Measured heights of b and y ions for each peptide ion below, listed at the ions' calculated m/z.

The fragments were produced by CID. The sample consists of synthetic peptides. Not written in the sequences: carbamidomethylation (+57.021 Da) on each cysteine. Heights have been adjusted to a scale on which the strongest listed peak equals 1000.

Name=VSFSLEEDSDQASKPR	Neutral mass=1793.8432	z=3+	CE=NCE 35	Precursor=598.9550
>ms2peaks
m/z = 175.1190; ab = 1; label = y(1)+
m/z = 187.1077; ab = 35; label = b(2)+
m/z = 244.1530; ab = 1; label = y(4)++
m/z = 272.1717; ab = 5; label = y(2)+
m/z = 334.1761; ab = 9; label = b(3)+
m/z = 343.7008; ab = 6; label = y(6)++
m/z = 400.2667; ab = 4; label = y(3)+
m/z = 401.2143; ab = 5; label = y(7)++
m/z = 421.2082; ab = 17; label = b(4)+
m/z = 444.7303; ab = 15; label = y(8)++
m/z = 487.2987; ab = 6; label = y(4)+
m/z = 502.2438; ab = 23; label = y(9)++
m/z = 534.2922; ab = 32; label = b(5)+
m/z = 558.3358; ab = 8; label = y(5)+
m/z = 566.7651; ab = 102; label = y(10)++
m/z = 631.2864; ab = 312; label = y(11)++
m/z = 663.3348; ab = 8; label = b(6)+
m/z = 686.3944; ab = 7; label = y(6)+
m/z = 687.8284; ab = 200; label = y(12)++
m/z = 731.3444; ab = 407; label = y(13)++
m/z = 762.3466; ab = 1; label = b(14)++
m/z = 792.3774; ab = 7; label = b(7)+
m/z = 804.8787; ab = 1000; label = y(14)++
m/z = 810.8730; ab = 1; label = b(15)++
m/z = 848.3947; ab = 382; label = y(15)++
m/z = 888.4534; ab = 2; label = y(8)+
m/z = 907.4044; ab = 2; label = b(8)+
m/z = 994.4364; ab = 1; label = b(9)+
m/z = 1003.4803; ab = 1; label = y(9)+
m/z = 1109.4634; ab = 2; label = b(10)+
m/z = 1237.5219; ab = 1; label = b(11)+
m/z = 1395.5911; ab = 1; label = b(13)+
$$$$

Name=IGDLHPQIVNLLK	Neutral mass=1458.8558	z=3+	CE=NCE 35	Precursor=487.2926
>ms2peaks
m/z = 147.1128; ab = 11; label = y(1)+
m/z = 171.1128; ab = 18; label = b(2)+
m/z = 187.1441; ab = 30; label = y(3)++
m/z = 244.1656; ab = 11; label = y(4)++
m/z = 260.1969; ab = 17; label = y(2)+
m/z = 268.6450; ab = 5; label = b(5)++
m/z = 286.1397; ab = 14; label = b(3)+
m/z = 317.1714; ab = 12; label = b(6)++
m/z = 350.2418; ab = 6; label = y(6)++
m/z = 373.2809; ab = 16; label = y(3)+
m/z = 381.2007; ab = 31; label = b(7)++
m/z = 399.2238; ab = 9; label = b(4)+
m/z = 414.2711; ab = 15; label = y(7)++
m/z = 437.7427; ab = 18; label = b(8)++
m/z = 462.7975; ab = 160; label = y(8)++
m/z = 531.3269; ab = 27; label = y(9)++
m/z = 536.2827; ab = 72; label = b(5)+
m/z = 544.2984; ab = 19; label = b(10)++
m/z = 586.3923; ab = 38; label = y(5)+
m/z = 587.8690; ab = 52; label = y(10)++
m/z = 600.8404; ab = 21; label = b(11)++
m/z = 633.3355; ab = 25; label = b(6)+
m/z = 645.3824; ab = 218; label = y(11)++
m/z = 657.3824; ab = 12; label = b(12)++
m/z = 673.8932; ab = 1000; label = y(12)++
m/z = 699.4763; ab = 27; label = y(6)+
m/z = 761.3940; ab = 70; label = b(7)+
m/z = 827.5349; ab = 16; label = y(7)+
m/z = 874.4781; ab = 7; label = b(8)+
m/z = 924.5877; ab = 51; label = y(8)+
m/z = 973.5466; ab = 1; label = b(9)+
m/z = 1061.6466; ab = 1; label = y(9)+
m/z = 1087.5895; ab = 3; label = b(10)+
m/z = 1200.6736; ab = 6; label = b(11)+
m/z = 1313.7576; ab = 1; label = b(12)+
$$$$

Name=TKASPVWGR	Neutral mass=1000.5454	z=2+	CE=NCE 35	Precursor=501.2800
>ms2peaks
m/z = 175.1190; ab = 16; label = y(1)+
m/z = 194.6132; ab = 1; label = b(4)++
m/z = 230.1499; ab = 215; label = b(2)+
m/z = 232.1404; ab = 13; label = y(2)+
m/z = 243.1396; ab = 10; label = b(5)++
m/z = 259.1477; ab = 3; label = y(4)++
m/z = 301.1870; ab = 77; label = b(3)+
m/z = 307.6741; ab = 3; label = y(5)++
m/z = 351.1901; ab = 8; label = y(6)++
m/z = 385.7134; ab = 26; label = b(7)++
m/z = 388.2191; ab = 141; label = b(4)+
m/z = 414.2242; ab = 14; label = b(8)++
m/z = 418.2197; ab = 35; label = y(3)+
m/z = 450.7561; ab = 136; label = y(8)++
m/z = 485.2718; ab = 17; label = b(5)+
m/z = 517.2881; ab = 12; label = y(4)+
m/z = 584.3402; ab = 22; label = b(6)+
m/z = 614.3409; ab = 355; label = y(5)+
m/z = 701.3729; ab = 356; label = y(6)+
m/z = 770.4196; ab = 70; label = b(7)+
m/z = 772.4100; ab = 1000; label = y(7)+
m/z = 827.4410; ab = 25; label = b(8)+
$$$$

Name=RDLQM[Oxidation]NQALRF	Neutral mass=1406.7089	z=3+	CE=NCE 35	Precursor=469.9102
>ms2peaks
m/z = 166.0863; ab = 104; label = y(1)+
m/z = 193.1133; ab = 2; label = b(3)++
m/z = 218.1394; ab = 2; label = y(3)++
m/z = 257.1426; ab = 41; label = b(4)++
m/z = 272.1353; ab = 14; label = b(2)+
m/z = 317.6872; ab = 14; label = y(5)++
m/z = 322.1874; ab = 171; label = y(2)+
m/z = 330.6603; ab = 198; label = b(5)++
m/z = 374.7086; ab = 38; label = y(6)++
m/z = 385.2194; ab = 54; label = b(3)+
m/z = 387.6818; ab = 153; label = b(6)++
m/z = 435.2714; ab = 359; label = y(3)+
m/z = 448.2263; ab = 160; label = y(7)++
m/z = 451.7111; ab = 1000; label = b(7)++
m/z = 487.2296; ab = 257; label = b(8)++
m/z = 506.3085; ab = 556; label = y(4)+
m/z = 512.2557; ab = 24; label = y(8)++
m/z = 513.2780; ab = 179; label = b(4)+
m/z = 543.7717; ab = 74; label = b(9)++
m/z = 568.7977; ab = 9; label = y(9)++
m/z = 621.8222; ab = 219; label = b(10)++
m/z = 626.3112; ab = 5; label = y(10)++
m/z = 634.3671; ab = 73; label = y(5)+
m/z = 660.3134; ab = 76; label = b(5)+
m/z = 748.4100; ab = 61; label = y(6)+
m/z = 774.3563; ab = 45; label = b(6)+
m/z = 895.4454; ab = 7; label = y(7)+
m/z = 902.4149; ab = 3; label = b(7)+
m/z = 973.4520; ab = 2; label = b(8)+
$$$$

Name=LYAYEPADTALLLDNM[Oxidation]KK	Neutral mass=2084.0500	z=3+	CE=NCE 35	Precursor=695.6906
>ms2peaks
m/z = 211.6252; ab = 1; label = y(3)++
m/z = 268.6467; ab = 1; label = y(4)++
m/z = 275.2078; ab = 1; label = y(2)+
m/z = 277.1547; ab = 151; label = b(2)+
m/z = 326.1602; ab = 1; label = y(5)++
m/z = 348.1918; ab = 72; label = b(3)+
m/z = 422.2432; ab = 1; label = y(3)+
m/z = 439.2442; ab = 2; label = y(7)++
m/z = 495.7863; ab = 2; label = y(8)++
m/z = 511.2551; ab = 19; label = b(4)+
m/z = 531.3048; ab = 2; label = y(9)++
m/z = 536.2861; ab = 16; label = y(4)+
m/z = 639.3421; ab = 7; label = y(11)++
m/z = 640.2977; ab = 48; label = b(5)+
m/z = 651.3130; ab = 10; label = y(5)+
m/z = 674.8607; ab = 13; label = y(12)++
m/z = 723.3871; ab = 190; label = y(13)++
m/z = 737.3505; ab = 2; label = b(6)+
m/z = 764.3971; ab = 5; label = y(6)+
m/z = 787.9084; ab = 162; label = y(14)++
m/z = 808.3876; ab = 3; label = b(7)+
m/z = 869.4400; ab = 621; label = y(15)++
m/z = 877.4811; ab = 3; label = y(7)+
m/z = 904.9586; ab = 1000; label = y(16)++
m/z = 923.4146; ab = 3; label = b(8)+
m/z = 986.4902; ab = 124; label = y(17)++
m/z = 990.5652; ab = 3; label = y(8)+
m/z = 1024.4622; ab = 1; label = b(9)+
m/z = 1061.6023; ab = 1; label = y(9)+
m/z = 1095.4993; ab = 1; label = b(10)+
m/z = 1162.6500; ab = 5; label = y(10)+
m/z = 1208.5834; ab = 1; label = b(11)+
m/z = 1277.6770; ab = 1; label = y(11)+
m/z = 1321.6675; ab = 1; label = b(12)+
m/z = 1445.7668; ab = 1; label = y(13)+
m/z = 1549.7784; ab = 1; label = b(14)+
m/z = 1663.8214; ab = 1; label = b(15)+
$$$$

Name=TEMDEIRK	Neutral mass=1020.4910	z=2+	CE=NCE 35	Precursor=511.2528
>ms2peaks
m/z = 147.1128; ab = 74; label = y(1)+
m/z = 231.0975; ab = 460; label = b(2)+
m/z = 273.1739; ab = 36; label = y(4)++
m/z = 303.2139; ab = 164; label = y(2)+
m/z = 330.6874; ab = 31; label = y(5)++
m/z = 362.1380; ab = 37; label = b(3)+
m/z = 396.2076; ab = 805; label = y(6)++
m/z = 416.2980; ab = 346; label = y(3)+
m/z = 460.7289; ab = 289; label = y(7)++
m/z = 477.1650; ab = 203; label = b(4)+
m/z = 545.3406; ab = 307; label = y(4)+
m/z = 606.2076; ab = 142; label = b(5)+
m/z = 660.3675; ab = 401; label = y(5)+
m/z = 719.2916; ab = 73; label = b(6)+
m/z = 791.4080; ab = 1000; label = y(6)+
m/z = 875.3928; ab = 337; label = b(7)+
m/z = 920.4506; ab = 38; label = y(7)+
$$$$

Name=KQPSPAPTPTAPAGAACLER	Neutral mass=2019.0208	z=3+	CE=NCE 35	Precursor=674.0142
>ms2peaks
m/z = 209.1264; ab = 2; label = y(3)++
m/z = 221.1264; ab = 1; label = b(4)++
m/z = 257.1608; ab = 9; label = b(2)+
m/z = 289.1418; ab = 1; label = y(4)++
m/z = 304.1616; ab = 29; label = y(2)+
m/z = 305.1714; ab = 7; label = b(6)++
m/z = 324.6603; ab = 4; label = y(5)++
m/z = 354.2136; ab = 25; label = b(3)+
m/z = 388.6896; ab = 6; label = y(7)++
m/z = 404.2216; ab = 23; label = b(8)++
m/z = 417.2456; ab = 39; label = y(3)+
m/z = 424.2082; ab = 11; label = y(8)++
m/z = 441.2456; ab = 36; label = b(4)+
m/z = 452.7480; ab = 3; label = b(9)++
m/z = 472.7346; ab = 735; label = y(9)++
m/z = 503.2718; ab = 35; label = b(10)++
m/z = 508.2531; ab = 154; label = y(10)++
m/z = 538.2984; ab = 5; label = b(5)+
m/z = 538.7904; ab = 587; label = b(11)++
m/z = 558.7770; ab = 6; label = y(11)++
m/z = 577.2762; ab = 119; label = y(4)+
m/z = 587.3168; ab = 60; label = b(12)++
m/z = 607.3033; ab = 465; label = y(12)++
m/z = 609.3355; ab = 131; label = b(6)+
m/z = 622.8353; ab = 131; label = b(13)++
m/z = 648.3134; ab = 148; label = y(5)+
m/z = 651.3461; ab = 87; label = b(14)++
m/z = 686.8646; ab = 42; label = b(15)++
m/z = 706.3536; ab = 79; label = y(14)++
m/z = 706.3882; ab = 79; label = b(7)+
m/z = 719.3505; ab = 93; label = y(6)+
m/z = 722.3832; ab = 88; label = b(16)++
m/z = 741.8721; ab = 7; label = y(15)++
m/z = 776.3719; ab = 302; label = y(7)+
m/z = 790.3985; ab = 56; label = y(16)++
m/z = 802.3985; ab = 29; label = b(17)++
m/z = 807.4359; ab = 315; label = b(8)+
m/z = 833.9145; ab = 16; label = y(17)++
m/z = 847.4091; ab = 96; label = y(8)+
m/z = 858.9406; ab = 58; label = b(18)++
m/z = 882.4409; ab = 54; label = y(18)++
m/z = 904.4887; ab = 9; label = b(9)+
m/z = 923.4618; ab = 62; label = b(19)++
m/z = 944.4619; ab = 1000; label = y(9)+
m/z = 946.4702; ab = 168; label = y(19)++
m/z = 1005.5364; ab = 64; label = b(10)+
m/z = 1015.4990; ab = 48; label = y(10)+
m/z = 1076.5735; ab = 396; label = b(11)+
m/z = 1116.5466; ab = 33; label = y(11)+
m/z = 1173.6262; ab = 8; label = b(12)+
m/z = 1213.5994; ab = 37; label = y(12)+
m/z = 1244.6633; ab = 12; label = b(13)+
m/z = 1301.6848; ab = 2; label = b(14)+
m/z = 1314.6471; ab = 1; label = y(13)+
$$$$

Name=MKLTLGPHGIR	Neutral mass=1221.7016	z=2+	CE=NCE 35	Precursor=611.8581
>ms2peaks
m/z = 175.1190; ab = 24; label = y(1)+
m/z = 260.1427; ab = 186; label = b(2)+
m/z = 288.2030; ab = 24; label = y(2)+
m/z = 290.1717; ab = 9; label = y(5)++
m/z = 294.1829; ab = 19; label = b(5)++
m/z = 318.6824; ab = 30; label = y(6)++
m/z = 345.2245; ab = 112; label = y(3)+
m/z = 371.2200; ab = 63; label = b(7)++
m/z = 373.2268; ab = 205; label = b(3)+
m/z = 375.2245; ab = 45; label = y(7)++
m/z = 425.7483; ab = 64; label = y(8)++
m/z = 468.2602; ab = 32; label = b(9)++
m/z = 474.2745; ab = 142; label = b(4)+
m/z = 482.2834; ab = 317; label = y(4)+
m/z = 482.2903; ab = 317; label = y(9)++
m/z = 524.8022; ab = 46; label = b(10)++
m/z = 546.3378; ab = 262; label = y(10)++
m/z = 579.3362; ab = 637; label = y(5)+
m/z = 587.3585; ab = 416; label = b(5)+
m/z = 636.3576; ab = 1000; label = y(6)+
m/z = 644.3800; ab = 283; label = b(6)+
m/z = 741.4327; ab = 25; label = b(7)+
m/z = 749.4417; ab = 408; label = y(7)+
m/z = 850.4894; ab = 731; label = y(8)+
m/z = 878.4917; ab = 91; label = b(8)+
m/z = 935.5131; ab = 28; label = b(9)+
m/z = 963.5734; ab = 675; label = y(9)+
m/z = 1048.5972; ab = 108; label = b(10)+
m/z = 1091.6683; ab = 22; label = y(10)+
$$$$

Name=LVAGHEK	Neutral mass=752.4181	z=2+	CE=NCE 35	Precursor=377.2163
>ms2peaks
m/z = 147.1128; ab = 378; label = y(1)+
m/z = 213.1598; ab = 228; label = b(2)+
m/z = 271.1401; ab = 63; label = y(5)++
m/z = 276.1554; ab = 1000; label = y(2)+
m/z = 284.1969; ab = 101; label = b(3)+
m/z = 304.1635; ab = 97; label = b(6)++
m/z = 320.6743; ab = 560; label = y(6)++
m/z = 341.2183; ab = 243; label = b(4)+
m/z = 413.2143; ab = 61; label = y(3)+
m/z = 470.2358; ab = 193; label = y(4)+
m/z = 478.2773; ab = 161; label = b(5)+
m/z = 541.2729; ab = 503; label = y(5)+
m/z = 607.3198; ab = 676; label = b(6)+
m/z = 640.3413; ab = 320; label = y(6)+
$$$$

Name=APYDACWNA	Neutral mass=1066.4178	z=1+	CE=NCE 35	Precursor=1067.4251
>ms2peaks
m/z = 332.1605; ab = 14; label = b(3)+
m/z = 390.1772; ab = 30; label = y(3)+
m/z = 447.1874; ab = 288; label = b(4)+
m/z = 518.2245; ab = 168; label = b(5)+
m/z = 550.2078; ab = 120; label = y(4)+
m/z = 621.2449; ab = 87; label = y(5)+
m/z = 678.2552; ab = 396; label = b(6)+
m/z = 736.2719; ab = 26; label = y(6)+
m/z = 864.3345; ab = 540; label = b(7)+
m/z = 899.3352; ab = 99; label = y(7)+
m/z = 978.3774; ab = 1000; label = b(8)+
m/z = 996.3880; ab = 279; label = y(8)+
$$$$

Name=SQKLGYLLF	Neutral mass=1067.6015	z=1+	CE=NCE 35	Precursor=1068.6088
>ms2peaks
m/z = 344.1928; ab = 19; label = b(3)+
m/z = 392.2544; ab = 10; label = y(3)+
m/z = 457.2769; ab = 77; label = b(4)+
m/z = 514.2984; ab = 29; label = b(5)+
m/z = 555.3177; ab = 6; label = y(4)+
m/z = 677.3617; ab = 200; label = b(6)+
m/z = 725.4232; ab = 28; label = y(6)+
m/z = 790.4457; ab = 394; label = b(7)+
m/z = 853.5182; ab = 160; label = y(7)+
m/z = 903.5298; ab = 1000; label = b(8)+
m/z = 981.5768; ab = 4; label = y(8)+
$$$$

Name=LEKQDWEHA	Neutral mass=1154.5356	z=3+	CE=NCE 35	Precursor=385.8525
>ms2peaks
m/z = 178.5819; ab = 1; label = y(3)++
m/z = 227.1139; ab = 23; label = y(2)+
m/z = 243.1339; ab = 79; label = b(2)+
m/z = 250.1474; ab = 3; label = b(4)++
m/z = 271.6215; ab = 29; label = y(4)++
m/z = 307.6609; ab = 1000; label = b(5)++
m/z = 329.1350; ab = 27; label = y(5)++
m/z = 356.1565; ab = 220; label = y(3)+
m/z = 371.2289; ab = 69; label = b(3)+
m/z = 393.1643; ab = 3; label = y(6)++
m/z = 400.7005; ab = 17; label = b(6)++
m/z = 457.2118; ab = 396; label = y(7)++
m/z = 465.2218; ab = 6; label = b(7)++
m/z = 499.2875; ab = 14; label = b(4)+
m/z = 521.7331; ab = 566; label = y(8)++
m/z = 533.7513; ab = 53; label = b(8)++
m/z = 542.2358; ab = 414; label = y(4)+
m/z = 614.3144; ab = 16; label = b(5)+
m/z = 657.2627; ab = 18; label = y(5)+
m/z = 785.3213; ab = 12; label = y(6)+
m/z = 800.3937; ab = 2; label = b(6)+
$$$$

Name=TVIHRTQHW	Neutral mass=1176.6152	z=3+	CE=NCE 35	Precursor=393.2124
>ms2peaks
m/z = 201.1234; ab = 79; label = b(2)+
m/z = 205.0972; ab = 19; label = y(1)+
m/z = 286.1348; ab = 1; label = y(4)++
m/z = 304.1874; ab = 2; label = b(5)++
m/z = 314.2074; ab = 4; label = b(3)+
m/z = 342.1561; ab = 5; label = y(2)+
m/z = 354.7112; ab = 1; label = b(6)++
m/z = 364.1854; ab = 21; label = y(5)++
m/z = 418.7405; ab = 1; label = b(7)++
m/z = 432.7148; ab = 98; label = y(6)++
m/z = 451.2664; ab = 6; label = b(4)+
m/z = 470.2146; ab = 1; label = y(3)+
m/z = 487.2700; ab = 57; label = b(8)++
m/z = 489.2568; ab = 1000; label = y(7)++
m/z = 538.7911; ab = 36; label = y(8)++
m/z = 571.2623; ab = 3; label = y(4)+
m/z = 607.3674; ab = 1; label = b(5)+
m/z = 708.4152; ab = 1; label = b(6)+
m/z = 727.3634; ab = 5; label = y(5)+
m/z = 836.4737; ab = 2; label = b(7)+
m/z = 864.4224; ab = 1; label = y(6)+
$$$$

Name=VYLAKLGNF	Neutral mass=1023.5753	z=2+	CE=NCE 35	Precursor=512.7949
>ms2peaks
m/z = 166.0863; ab = 26; label = y(1)+
m/z = 263.1390; ab = 441; label = b(2)+
m/z = 280.1292; ab = 15; label = y(2)+
m/z = 288.1812; ab = 1; label = b(5)++
m/z = 325.1870; ab = 1; label = y(6)++
m/z = 337.1506; ab = 11; label = y(3)+
m/z = 373.2340; ab = 1; label = b(7)++
m/z = 376.2231; ab = 145; label = b(3)+
m/z = 381.7291; ab = 48; label = y(7)++
m/z = 430.2554; ab = 69; label = b(8)++
m/z = 447.2602; ab = 81; label = b(4)+
m/z = 450.2347; ab = 59; label = y(4)+
m/z = 463.2607; ab = 37; label = y(8)++
m/z = 575.3552; ab = 30; label = b(5)+
m/z = 578.3297; ab = 128; label = y(5)+
m/z = 649.3668; ab = 337; label = y(6)+
m/z = 688.4392; ab = 15; label = b(6)+
m/z = 745.4607; ab = 32; label = b(7)+
m/z = 762.4509; ab = 1000; label = y(7)+
m/z = 859.5036; ab = 59; label = b(8)+
m/z = 925.5142; ab = 27; label = y(8)+
$$$$